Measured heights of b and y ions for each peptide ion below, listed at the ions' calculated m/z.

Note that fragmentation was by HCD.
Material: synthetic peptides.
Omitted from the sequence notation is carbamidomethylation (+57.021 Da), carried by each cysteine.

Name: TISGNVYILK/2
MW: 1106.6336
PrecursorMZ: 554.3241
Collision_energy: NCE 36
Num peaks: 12
147.113 21 y1
215.139 42 b2
260.197 30 y2
302.171 3 b3
373.281 31 y3
473.235 1 b5
536.344 35 y4
635.413 6 y5
749.456 4 y6
806.477 13 y7
893.509 100 y8
1006.593 1 y9

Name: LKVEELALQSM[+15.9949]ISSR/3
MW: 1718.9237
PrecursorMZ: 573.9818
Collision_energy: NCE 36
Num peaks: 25
175.119 25 y1
231.637 1 y4^2+
242.186 25 b2
262.151 21 y2
305.155 4 y5^2+
341.255 12 b3
348.671 5 y6^2+
349.183 100 y3
356.716 3 b6^2+
392.234 4 b7^2+
412.700 2 y7^2+
462.267 97 y4
469.242 2 y8^2+
470.297 7 b4
599.340 27 b5
609.302 28 y5
696.334 86 y6
712.424 28 b6
783.461 72 b7
824.393 31 y7
896.545 15 b8
937.477 7 y8
1008.514 3 y9
1024.604 2 b9
1111.636 1 b10

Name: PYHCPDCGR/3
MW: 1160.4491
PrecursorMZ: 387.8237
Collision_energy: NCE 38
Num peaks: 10
175.119 35 y1
199.595 7 b3^2+
232.140 18 y2
302.629 11 y5^2+
392.171 100 y3
398.182 27 b3
507.198 40 y4
558.213 6 b4
604.251 61 y5
764.281 30 y6

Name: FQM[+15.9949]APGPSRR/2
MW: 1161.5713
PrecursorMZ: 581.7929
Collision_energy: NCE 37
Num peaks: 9
175.119 78 y1
276.134 100 b2
335.193 46 y6^2+
370.712 24 y7^2+
423.170 15 b3
444.229 11 y8^2+
572.326 24 y5
669.379 73 y6
740.416 17 y7

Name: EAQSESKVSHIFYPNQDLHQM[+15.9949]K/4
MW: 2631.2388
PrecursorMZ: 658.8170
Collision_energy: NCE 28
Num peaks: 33
147.113 8 y1
201.087 5 b2
280.136 3 y4^2+
294.148 3 y2
329.146 4 b3
336.679 9 y5^2+
422.207 2 y3
458.221 3 y7^2+
542.257 9 b10^2+
559.266 9 y4
562.940 2 y13^3+
563.769 27 y9^2+
598.799 4 b11^2+
645.301 18 y10^2+
654.306 100 b17^3+
672.333 8 b12^2+
672.350 8 y5
696.683 7 y17^3+
718.835 22 y11^2+
739.697 4 y18^3+
753.865 5 b13^2+
760.347 3 b7
768.707 22 y19^3+
775.377 5 y12^2+
787.377 7 y6
811.394 10 y20^3+
843.906 3 y13^2+
859.413 4 b15^2+
859.416 4 b8
887.422 3 y14^2+
915.435 6 y7
1029.478 3 y8
1126.531 8 y9

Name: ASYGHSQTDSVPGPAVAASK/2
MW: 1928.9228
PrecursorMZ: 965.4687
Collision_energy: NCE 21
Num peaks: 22
305.182 5 y3
376.219 12 y4
516.220 10 b5
603.252 7 b6
643.377 5 y7
700.399 5 y8
731.311 9 b7
776.392 8 y16^2+
797.452 100 y9
804.902 5 y17^2+
832.358 6 b8
848.900 4 b18^2+
886.434 12 y18^2+
896.520 8 y10
983.552 14 y11
1034.417 6 b10
1098.579 6 y12
1133.486 72 b11
1199.627 9 y13
1327.685 6 y14
1414.717 10 y15
1625.755 5 b17

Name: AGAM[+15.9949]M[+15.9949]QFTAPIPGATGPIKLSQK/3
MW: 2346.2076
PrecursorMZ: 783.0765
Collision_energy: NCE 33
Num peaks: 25
129.066 2 b2
147.113 13 y1
200.103 3 b3
362.203 6 y3
407.263 2 y7^2+
435.774 5 y8^2+
475.287 6 y4
486.298 6 y9^2+
521.816 5 y10^2+
550.327 5 y11^2+
598.854 100 y12^2+
603.382 10 y5
703.922 5 y14^2+
739.440 5 y15^2+
769.301 6 b7
813.519 13 y7
870.348 12 b8
870.541 17 y8
941.386 23 b9
971.588 15 y9
1042.625 6 y10
1099.647 10 y11
1151.522 7 b11
1196.700 60 y12
1406.837 6 y14

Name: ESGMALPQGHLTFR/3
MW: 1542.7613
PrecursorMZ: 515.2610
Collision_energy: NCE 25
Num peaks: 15
175.119 1 y1
217.082 3 b2
274.103 1 b3
365.703 3 y6^2+
429.733 1 y7^2+
478.259 100 y8^2+
534.801 38 y9^2+
570.320 41 y10^2+
635.840 5 y11^2+
664.351 15 y12^2+
673.378 3 y5
707.867 3 y13^2+
730.399 6 y6
858.458 3 y7
955.511 10 y8

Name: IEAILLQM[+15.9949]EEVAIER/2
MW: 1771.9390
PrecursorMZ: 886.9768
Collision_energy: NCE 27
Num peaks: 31
175.119 9 y1
243.134 33 b2
304.162 24 y2
314.171 100 b3
417.246 17 y3
427.255 82 b4
488.283 35 y4
496.740 1 y8^2+
540.339 53 b5
560.769 8 y9^2+
587.351 14 y5
617.311 9 y10^2+
653.423 15 b6
673.853 16 y11^2+
716.394 13 y6
730.395 11 y12^2+
765.913 6 y13^2+
781.482 5 b7
830.435 1 y14^2+
845.436 23 y7
992.472 39 y8
1057.560 8 b9
1120.530 76 y9
1186.602 4 b10
1233.614 74 y10
1285.671 3 b11
1346.698 57 y11
1356.708 3 b12
1459.782 6 y12
1469.792 1 b13
1530.820 7 y13

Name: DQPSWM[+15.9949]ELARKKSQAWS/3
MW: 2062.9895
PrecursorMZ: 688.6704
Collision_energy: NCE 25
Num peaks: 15
106.050 1 y1
244.093 33 b2
292.129 1 y2
341.146 1 b3
428.178 1 b4
531.296 1 y9^2+
578.257 1 y5
587.838 1 y10^2+
652.359 1 y11^2+
706.352 1 y6
725.877 2 y12^2+
818.917 3 y13^2+
862.433 7 y14^2+
886.941 1 b15^2+
910.959 100 y15^2+